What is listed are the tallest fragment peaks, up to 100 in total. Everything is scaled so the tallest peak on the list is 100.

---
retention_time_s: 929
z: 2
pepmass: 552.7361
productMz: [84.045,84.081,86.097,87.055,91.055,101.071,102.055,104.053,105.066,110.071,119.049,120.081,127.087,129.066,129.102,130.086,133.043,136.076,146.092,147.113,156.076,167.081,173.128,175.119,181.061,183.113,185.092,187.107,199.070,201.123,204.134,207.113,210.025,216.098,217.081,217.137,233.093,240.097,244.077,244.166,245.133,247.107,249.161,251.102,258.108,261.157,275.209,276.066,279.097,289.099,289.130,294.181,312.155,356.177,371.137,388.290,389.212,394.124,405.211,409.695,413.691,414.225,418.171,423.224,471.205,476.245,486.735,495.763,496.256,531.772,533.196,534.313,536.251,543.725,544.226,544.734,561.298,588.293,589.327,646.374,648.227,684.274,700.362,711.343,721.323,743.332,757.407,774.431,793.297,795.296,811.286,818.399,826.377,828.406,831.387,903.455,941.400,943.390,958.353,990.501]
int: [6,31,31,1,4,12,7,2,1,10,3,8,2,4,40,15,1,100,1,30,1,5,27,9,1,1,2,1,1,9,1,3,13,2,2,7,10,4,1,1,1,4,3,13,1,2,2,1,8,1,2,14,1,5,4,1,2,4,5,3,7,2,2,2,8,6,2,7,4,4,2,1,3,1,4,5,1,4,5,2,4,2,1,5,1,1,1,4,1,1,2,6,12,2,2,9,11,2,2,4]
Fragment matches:
- Imm-Y, 136.08
- y1-H2O+, 129.10
- Imm-K-NH3, 84.08
- y1+, 147.11
- y1-NH3+, 130.09
- y2+, 294.18
- a2+, 251.10
- y6+, 826.38
- y7+, 941.40
- b2+, 279.10
- y7++, 471.21
- Imm-F, 120.08
- Imm-E, 102.06
- y6++, 413.69
- Imm-E-H2O, 84.05
- y5+, 711.34
- y5++, 356.18
- y3-H2O+, 405.21
- precursor-NH3++, 544.23
- b3+, 394.12
- int(C(cam)K), 289.13
- b6+, 811.29
- int(C(cam)KE), 418.17
- y3+, 423.22
- b7+, 958.35
- int(DC(cam)), 276.07
- precursor-H2O++, 543.73
- Imm-C(cam), 133.04
Putative peptide: YDDC(cam)KEFK 98%
Formula: C48H69N11O17S | Mass error: -1.6 ppm | Source protein: Ubiquitin carboxyl-terminal hydrolase 34 (USP34, Q70CQ2) | Residues: 3444-3451 | Species: Homo sapiens

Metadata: The sample was prepared from Homo sapiens. Sample conditions: strain: LoVo. The digestion used trypsin. Fragmented by HCD.